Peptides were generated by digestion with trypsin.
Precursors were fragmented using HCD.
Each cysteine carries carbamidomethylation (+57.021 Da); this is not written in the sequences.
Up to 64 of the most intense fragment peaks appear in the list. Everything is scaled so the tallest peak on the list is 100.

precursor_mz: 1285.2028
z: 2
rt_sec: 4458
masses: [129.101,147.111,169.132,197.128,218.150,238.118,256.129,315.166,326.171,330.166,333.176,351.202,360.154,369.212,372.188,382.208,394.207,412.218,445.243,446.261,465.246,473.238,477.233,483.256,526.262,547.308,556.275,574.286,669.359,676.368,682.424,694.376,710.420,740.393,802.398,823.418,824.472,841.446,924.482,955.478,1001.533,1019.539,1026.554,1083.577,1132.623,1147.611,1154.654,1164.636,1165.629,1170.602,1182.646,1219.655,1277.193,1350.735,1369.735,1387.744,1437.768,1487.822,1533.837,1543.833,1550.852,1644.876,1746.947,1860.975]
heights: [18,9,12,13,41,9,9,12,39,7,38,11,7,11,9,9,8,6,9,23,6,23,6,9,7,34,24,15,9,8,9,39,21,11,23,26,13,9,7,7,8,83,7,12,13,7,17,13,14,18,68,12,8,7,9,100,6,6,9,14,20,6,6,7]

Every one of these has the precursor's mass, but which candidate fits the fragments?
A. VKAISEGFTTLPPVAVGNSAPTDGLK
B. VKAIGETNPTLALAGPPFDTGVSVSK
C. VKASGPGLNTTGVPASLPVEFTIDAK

Option C, VKASGPGLNTTGVPASLPVEFTIDAK. Matched b and y ions by option: 1 for A, 2 for B and 20 for C.

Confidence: 99%
Labelled peaks:
1387.744	y13
1019.539	y9
1182.646	b13
218.150	y2
326.171	internal PVE
694.376	y6
333.176	y3
547.308	y5
823.418	y7
473.238	internal PVEF
446.261	y4
710.420	b8
1550.852	b17
129.101	y1-H2O
1154.654	a13
574.286	internal PVEFT
1165.629	b13-NH3
1543.833	y15
197.128	internal VP
1164.636	b13-H2O
1132.623	y10
1083.577	b12
1219.655	y11
169.132	internal VP-CO
315.166	y3-H2O
369.212	b4-NH3
382.208	internal PGLN
1533.837	b17-NH3
238.118	internal PAS-H2O
483.256	internal PGLNT
256.129	internal PAS
682.424	a8
1369.735	y13-H2O
147.111	y1
676.368	y6-H2O
1001.533	y9-H2O
1026.554	b11
1350.735	b15
330.166	internal TID
1644.876	y16
1437.768	b16
477.233	internal VEFT